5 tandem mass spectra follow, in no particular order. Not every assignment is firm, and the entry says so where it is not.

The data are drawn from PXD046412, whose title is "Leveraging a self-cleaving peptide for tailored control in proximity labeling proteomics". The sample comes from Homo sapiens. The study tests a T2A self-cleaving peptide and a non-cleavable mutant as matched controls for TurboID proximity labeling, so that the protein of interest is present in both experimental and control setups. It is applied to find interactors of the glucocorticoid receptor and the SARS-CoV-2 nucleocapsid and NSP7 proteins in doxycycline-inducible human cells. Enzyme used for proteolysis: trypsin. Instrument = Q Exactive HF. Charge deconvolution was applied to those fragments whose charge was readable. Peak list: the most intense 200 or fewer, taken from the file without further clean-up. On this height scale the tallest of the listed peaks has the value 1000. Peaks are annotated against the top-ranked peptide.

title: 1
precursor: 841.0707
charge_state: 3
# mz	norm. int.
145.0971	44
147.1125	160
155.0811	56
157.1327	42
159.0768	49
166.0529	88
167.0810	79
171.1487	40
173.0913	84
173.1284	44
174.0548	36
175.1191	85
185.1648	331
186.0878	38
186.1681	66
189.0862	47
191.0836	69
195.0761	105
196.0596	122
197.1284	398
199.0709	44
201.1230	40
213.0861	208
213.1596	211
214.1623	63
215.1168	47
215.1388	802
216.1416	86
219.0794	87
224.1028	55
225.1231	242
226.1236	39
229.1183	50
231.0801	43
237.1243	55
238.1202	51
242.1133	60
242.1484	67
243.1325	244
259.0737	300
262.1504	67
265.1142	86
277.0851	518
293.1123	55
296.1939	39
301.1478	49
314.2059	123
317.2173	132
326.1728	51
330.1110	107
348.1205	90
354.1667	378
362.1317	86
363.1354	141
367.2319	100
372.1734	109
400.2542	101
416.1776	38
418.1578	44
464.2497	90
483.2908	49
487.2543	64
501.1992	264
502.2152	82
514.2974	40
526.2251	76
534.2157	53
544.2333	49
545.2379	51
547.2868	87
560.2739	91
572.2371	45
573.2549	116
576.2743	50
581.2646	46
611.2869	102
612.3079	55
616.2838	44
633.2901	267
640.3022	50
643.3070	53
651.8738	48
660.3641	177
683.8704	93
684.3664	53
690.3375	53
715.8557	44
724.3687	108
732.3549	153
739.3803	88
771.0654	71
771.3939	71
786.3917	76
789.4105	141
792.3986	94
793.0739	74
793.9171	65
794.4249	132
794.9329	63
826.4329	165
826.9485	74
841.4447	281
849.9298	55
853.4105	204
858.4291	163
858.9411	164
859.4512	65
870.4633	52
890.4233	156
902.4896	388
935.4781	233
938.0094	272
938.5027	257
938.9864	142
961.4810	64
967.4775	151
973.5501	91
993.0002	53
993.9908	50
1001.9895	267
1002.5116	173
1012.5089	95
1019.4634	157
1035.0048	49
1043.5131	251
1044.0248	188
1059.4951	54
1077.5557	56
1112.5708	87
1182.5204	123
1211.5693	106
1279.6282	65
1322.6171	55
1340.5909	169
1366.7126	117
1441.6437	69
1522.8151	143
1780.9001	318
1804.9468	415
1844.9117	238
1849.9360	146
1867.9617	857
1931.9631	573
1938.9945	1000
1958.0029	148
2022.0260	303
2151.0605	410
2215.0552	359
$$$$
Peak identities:
147.1125	y1
215.1388	a2
216.1416	a2 13C
225.1231	b2-H2O
243.1325	b2
317.2173	y3
330.1110	int(EM(ox)A-H2O)
348.1205	int(EM(ox)A)
354.1667	b3-H2O
372.1734	b3
487.2543	int(LEIM)
501.1992	b4-H2O
572.2371	b5-H2O
611.2869	y5
724.3687	y6
793.9171	y14++
849.9298	y15-NH3++
853.4105	y7
858.4291	y15++
993.0002	y18-H2O++
1001.9895	y18++
1844.9117	y16
1931.9631	y17
2215.0552	y20-CH4SO
Rank 1: EIEM(ox)ASEERPPAQALEIMM(diox)GLK
Confidence: low
Not ruled out: EIEM(ox)ASEERPPAQALEIM(diox)MGLK, low
Protein match: Microtubule-associated protein 4 (MAP4, P27816)

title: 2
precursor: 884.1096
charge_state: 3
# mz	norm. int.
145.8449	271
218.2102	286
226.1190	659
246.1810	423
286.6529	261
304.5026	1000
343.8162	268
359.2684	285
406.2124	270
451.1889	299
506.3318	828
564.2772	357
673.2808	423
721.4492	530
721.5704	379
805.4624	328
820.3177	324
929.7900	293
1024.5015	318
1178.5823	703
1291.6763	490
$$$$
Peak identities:
246.1810	y2
359.2684	y3
506.3318	y4
1024.5015	b10-H2O
1178.5823	y10
1291.6763	y11
Rank 1: SSPQSILDDVAM(ox)VLDEEAEVFIVK
Confidence: low

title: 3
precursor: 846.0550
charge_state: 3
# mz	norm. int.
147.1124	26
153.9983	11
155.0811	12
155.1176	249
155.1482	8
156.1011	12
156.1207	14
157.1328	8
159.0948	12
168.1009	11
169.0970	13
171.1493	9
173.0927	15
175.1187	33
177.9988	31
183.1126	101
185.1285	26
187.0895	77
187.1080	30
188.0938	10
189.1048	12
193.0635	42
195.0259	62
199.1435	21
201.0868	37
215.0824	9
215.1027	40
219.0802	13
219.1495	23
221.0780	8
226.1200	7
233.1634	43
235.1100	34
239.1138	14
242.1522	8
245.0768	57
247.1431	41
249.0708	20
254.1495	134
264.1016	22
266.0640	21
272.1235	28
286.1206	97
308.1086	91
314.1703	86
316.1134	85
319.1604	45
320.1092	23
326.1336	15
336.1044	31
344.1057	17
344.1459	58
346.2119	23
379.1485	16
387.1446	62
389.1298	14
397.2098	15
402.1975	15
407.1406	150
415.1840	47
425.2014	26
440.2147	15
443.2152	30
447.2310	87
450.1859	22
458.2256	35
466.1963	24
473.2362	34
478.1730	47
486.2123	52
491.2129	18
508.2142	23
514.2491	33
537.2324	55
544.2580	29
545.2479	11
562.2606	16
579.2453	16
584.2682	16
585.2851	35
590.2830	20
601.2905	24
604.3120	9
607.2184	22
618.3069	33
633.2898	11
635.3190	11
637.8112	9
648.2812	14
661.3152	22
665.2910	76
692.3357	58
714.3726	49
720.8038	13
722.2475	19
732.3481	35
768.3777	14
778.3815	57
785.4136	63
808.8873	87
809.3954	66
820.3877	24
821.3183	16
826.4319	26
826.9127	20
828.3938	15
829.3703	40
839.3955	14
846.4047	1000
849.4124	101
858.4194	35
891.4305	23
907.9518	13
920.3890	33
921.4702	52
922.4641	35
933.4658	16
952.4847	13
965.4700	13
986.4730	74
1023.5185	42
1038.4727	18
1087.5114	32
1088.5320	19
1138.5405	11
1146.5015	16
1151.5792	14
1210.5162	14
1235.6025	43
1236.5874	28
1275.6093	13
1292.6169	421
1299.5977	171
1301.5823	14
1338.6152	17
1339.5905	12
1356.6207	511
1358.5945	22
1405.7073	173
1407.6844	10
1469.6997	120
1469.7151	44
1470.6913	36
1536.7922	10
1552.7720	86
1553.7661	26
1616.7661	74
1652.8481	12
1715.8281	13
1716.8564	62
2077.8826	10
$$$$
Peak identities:
147.1124	y1
195.0259	a1
272.1235	int(AAE)
308.1086	a2
314.1703	int(DVV)
316.1134	int(AED)
319.1604	y3
326.1336	int(EDV-H2O)
336.1044	b2
344.1459	int(EDV)
346.2119	int(VVF)
379.1485	a3
389.1298	b3-H2O
402.1975	y4-CH4SO
407.1406	b3
415.1840	int(AEDV)
443.2152	int(EDVV)
450.1859	a4
466.1963	y4
473.2362	y5-CH4SO
478.1730	b4
537.2324	y5
544.2580	y10++
601.2905	y6-CH4SO
607.2184	b5
665.2910	y6
714.3726	y7-CH4SO
722.2475	b6
778.3815	y7
785.4136	y8-CH4SO
808.8873	y15++
809.3954	y15++ 13C
821.3183	b7
849.4124	y8
858.4194	y16++
907.9518	y17++
920.3890	b8
933.4658	y18-CH4SO++
965.4700	y18++
986.4730	y9
1023.5185	y10-CH4SO
1087.5114	y10
1138.5405	y11-CH4SO
1235.6025	y12-CH4SO
1292.6169	y13-CH4SO
1299.5977	y12
1338.6152	y13-H2O
1339.5905	y13-NH3
1356.6207	y13
1405.7073	y14-CH4SO
1469.6997	y14
1470.6913	y14 13C
1552.7720	y15-CH4SO
1553.7661	y15-CH4SO 13C
1616.7661	y15
1715.8281	y16
Rank 1: C(cys)LAAEDVVFIGPDTHAIQAM(ox)GDK
Confidence: fairly high
Formula: C107H170N28O37S3
Monoisotopic mass: 2535.1444 Da
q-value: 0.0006
Protein match: Propionyl-CoA carboxylase alpha chain, mitochondrial (PCCA, P05165)
Order taken from the database: C1-L2, P12-D13, G21-D22

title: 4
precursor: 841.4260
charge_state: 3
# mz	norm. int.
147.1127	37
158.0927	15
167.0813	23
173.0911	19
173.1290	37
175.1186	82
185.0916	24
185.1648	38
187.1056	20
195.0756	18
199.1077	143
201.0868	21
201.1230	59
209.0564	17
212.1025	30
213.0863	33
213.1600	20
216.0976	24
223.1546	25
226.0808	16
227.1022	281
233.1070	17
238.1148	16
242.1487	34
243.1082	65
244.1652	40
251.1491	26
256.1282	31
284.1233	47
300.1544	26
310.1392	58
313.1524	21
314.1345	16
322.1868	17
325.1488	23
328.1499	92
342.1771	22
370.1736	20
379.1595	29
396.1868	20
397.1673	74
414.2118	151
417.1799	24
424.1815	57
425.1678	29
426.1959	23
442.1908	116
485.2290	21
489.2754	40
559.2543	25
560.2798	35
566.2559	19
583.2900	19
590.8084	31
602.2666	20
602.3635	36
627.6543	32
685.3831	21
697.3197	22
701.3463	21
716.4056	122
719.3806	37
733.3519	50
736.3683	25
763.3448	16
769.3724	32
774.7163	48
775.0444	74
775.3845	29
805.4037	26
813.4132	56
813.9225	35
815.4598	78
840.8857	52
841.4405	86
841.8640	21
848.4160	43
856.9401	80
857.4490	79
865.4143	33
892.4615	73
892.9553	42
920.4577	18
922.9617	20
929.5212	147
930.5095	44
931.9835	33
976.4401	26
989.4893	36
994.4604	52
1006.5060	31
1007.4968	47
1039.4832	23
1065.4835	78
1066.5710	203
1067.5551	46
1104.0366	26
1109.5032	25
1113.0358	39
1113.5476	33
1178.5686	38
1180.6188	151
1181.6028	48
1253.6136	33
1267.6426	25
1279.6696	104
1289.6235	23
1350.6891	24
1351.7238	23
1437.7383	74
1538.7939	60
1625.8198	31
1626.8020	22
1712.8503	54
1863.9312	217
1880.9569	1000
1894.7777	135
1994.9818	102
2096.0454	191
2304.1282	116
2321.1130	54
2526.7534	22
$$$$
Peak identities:
158.0927	y1-NH3
167.0813	int(SP-H2O)
173.1290	a2
175.1186	y1
185.0916	int(SP)
199.1077	int(PE-CO)
201.1230	b2
212.1025	int(NP)
216.0976	int(TN)
227.1022	int(PE)
256.1282	int(PAS)
310.1392	int(PET-H2O)
314.1345	int(SPE)
328.1499	int(PET)
370.1736	int(NPAS)
442.1908	int(PETN)
489.2754	y4
590.8084	y10++
602.3635	y5
716.4056	y6
719.3806	y13++
774.7163	y22+++
775.0444	y22+++ 13C
775.3845	y22+++ 13C2
813.4132	y15++
815.4598	y7
848.4160	y16-NH3++
856.9401	y16++
857.4490	y16++ 13C
892.4615	y17++
892.9553	y17++ 13C
929.5212	y8
931.9835	y18-H2O++
989.4893	y19-NH3++
1066.5710	y9
1104.0366	y21-H2O++
1113.0358	y21++
1180.6188	y10
1279.6696	y11
1437.7383	y13
1538.7939	y14
1625.8198	y15
1712.8503	y16
1863.9312	y18-NH3
1880.9569	y18
1994.9818	y19
2096.0454	y20
2304.1282	y22-H2O
Rank 1: LSPETNPASSTSAVNHNVNLTNVR
Confidence: high
Formula: C104H172N34O39
Monoisotopic mass: 2521.2521 Da
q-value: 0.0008
Protein match: Tight junction protein 1 (TJP1, Q07157)
Order taken from the database: L1-S2, S12-A13, T21-V23

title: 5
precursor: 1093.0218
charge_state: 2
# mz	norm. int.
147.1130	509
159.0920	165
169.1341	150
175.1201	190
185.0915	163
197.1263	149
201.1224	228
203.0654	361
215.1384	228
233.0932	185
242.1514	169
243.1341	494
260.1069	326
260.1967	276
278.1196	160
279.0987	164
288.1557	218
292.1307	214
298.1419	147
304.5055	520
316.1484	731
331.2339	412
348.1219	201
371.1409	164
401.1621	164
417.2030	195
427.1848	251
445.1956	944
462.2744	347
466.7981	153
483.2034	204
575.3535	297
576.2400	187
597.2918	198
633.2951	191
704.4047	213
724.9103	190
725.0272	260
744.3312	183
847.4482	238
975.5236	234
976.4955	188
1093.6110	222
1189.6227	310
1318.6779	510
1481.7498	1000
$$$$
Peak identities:
147.1130	y1
197.1263	int(TL-H2O)
203.0654	b2
215.1384	int(TL)
242.1514	int(LQ)
243.1341	int(LE)
260.1069	int(MQ)
260.1967	y2
288.1557	a3
292.1307	int(QY)
298.1419	b3-H2O
316.1484	b3
331.2339	y3
427.1848	b4-H2O
445.1956	b4
462.2744	y4
575.3535	y5
576.2400	b5
704.4047	y6
847.4482	y7
975.5236	y8
1318.6779	y11
1481.7498	y12
Rank 1: SDLEMQYETLQE(me)ELMALK
Confidence: fairly high
Formula: C94H153N21O34S2
Monoisotopic mass: 2184.0330 Da
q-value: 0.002
Protein match: Keratin, type I cytoskeletal 9 (KRT9, P35527)
Order taken from the database: S1-D2, E8-L10